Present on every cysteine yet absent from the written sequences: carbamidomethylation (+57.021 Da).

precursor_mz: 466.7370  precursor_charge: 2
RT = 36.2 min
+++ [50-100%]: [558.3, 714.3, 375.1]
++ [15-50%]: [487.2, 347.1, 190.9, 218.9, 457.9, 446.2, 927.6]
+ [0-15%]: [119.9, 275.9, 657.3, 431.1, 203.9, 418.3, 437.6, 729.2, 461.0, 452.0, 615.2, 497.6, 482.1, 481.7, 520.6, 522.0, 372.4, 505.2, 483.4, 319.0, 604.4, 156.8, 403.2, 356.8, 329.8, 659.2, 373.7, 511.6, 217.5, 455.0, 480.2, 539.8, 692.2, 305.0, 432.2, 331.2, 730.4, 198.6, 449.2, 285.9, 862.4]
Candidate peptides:
  AFGVAPADGK (secure)
Mods: none | Monoisotopic mass: 931.4763 Da | Precursor error: -18.1 ppm | Backbone bonds with an ion: 6 of 9 | Species: Desulfobacula toluolica | Neutral mass: 931.459 Da
Peaks accounted for: Imm-F at 119.9, a2 at 190.9, y2 at 203.9, b2 at 218.9, b3 at 275.9, a4 at 347.1, b4 at 375.1, y9^2 at 431.1, b5 at 446.2, precursor-18^2 at 457.9, y5 at 487.2, y6 at 558.3, y7 at 657.3, y8 at 714.3, b8 at 729.2

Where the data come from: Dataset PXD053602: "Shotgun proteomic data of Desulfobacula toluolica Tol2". Species: Desulfobacula toluolica Tol2. Recorded for this sample: strain: Tol2; material: cells. The peptides come from proteins digested with trypsin. The instrument in this experiment was Bruker Daltonics amaZon series. MS2 resolution: low (0.5 m/z tolerance).